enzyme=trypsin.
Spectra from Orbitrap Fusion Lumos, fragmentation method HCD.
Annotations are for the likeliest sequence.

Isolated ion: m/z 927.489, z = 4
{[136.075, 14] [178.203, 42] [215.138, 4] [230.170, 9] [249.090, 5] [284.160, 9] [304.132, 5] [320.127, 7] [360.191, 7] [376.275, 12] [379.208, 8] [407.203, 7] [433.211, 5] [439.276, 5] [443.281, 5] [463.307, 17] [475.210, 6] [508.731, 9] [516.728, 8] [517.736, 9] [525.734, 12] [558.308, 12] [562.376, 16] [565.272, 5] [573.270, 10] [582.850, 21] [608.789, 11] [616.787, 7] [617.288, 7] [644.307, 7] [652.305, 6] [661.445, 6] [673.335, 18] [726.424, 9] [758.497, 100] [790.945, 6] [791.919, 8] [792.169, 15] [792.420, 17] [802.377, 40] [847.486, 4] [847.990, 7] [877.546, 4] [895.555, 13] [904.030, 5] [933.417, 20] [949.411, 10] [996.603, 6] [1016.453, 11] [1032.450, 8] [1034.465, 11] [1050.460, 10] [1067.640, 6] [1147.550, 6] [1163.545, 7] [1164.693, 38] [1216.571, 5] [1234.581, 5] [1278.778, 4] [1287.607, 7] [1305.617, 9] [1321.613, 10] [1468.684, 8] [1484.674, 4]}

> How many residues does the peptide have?
Residues: 31.

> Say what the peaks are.
y1 +K[TMT6plex]	376.275
y2 +S	463.307
y3 +V	562.376
y4 +V	661.445
y5 +P	758.497
y6 +H	895.555
y7 +T	996.603
y8 +A	1067.640
y9 +P	1164.693
y9++	582.850
y12++ +SSL	726.424
y13++ +E	790.945
y14++ +L	847.486
y15++ +L	904.030
b3 +[TMT6plex]-GGV	443.281
b4 +D	558.308
b5 +D	673.335
b6 +E	802.377
b7 +M	933.417
b8 +T	1034.465
b9 +L	1147.550
b10 +S	1234.581
b11 +A	1305.617
b12 +Y	1468.684
y6-H2O	877.546
y6-H2O++	439.276
b8-H2O	1016.453
b10-H2O	1216.571
b11-H2O	1287.607
TL internal	215.138
TM[Oxidation] internal	249.090
TM[Oxidation]A internal	320.127
PATH internal	407.203
MTLS internal	433.211
imm Y	136.075
whole tag	230.170
y14++ M+1	847.990

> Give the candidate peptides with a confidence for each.
[TMT6plex]-GGVDDEMTLSAYITM[Oxidation]ALLESSLPATHPVVSK[TMT6plex]
ID confidence: 98%
Close rivals: n/a

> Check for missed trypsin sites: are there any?
No, none.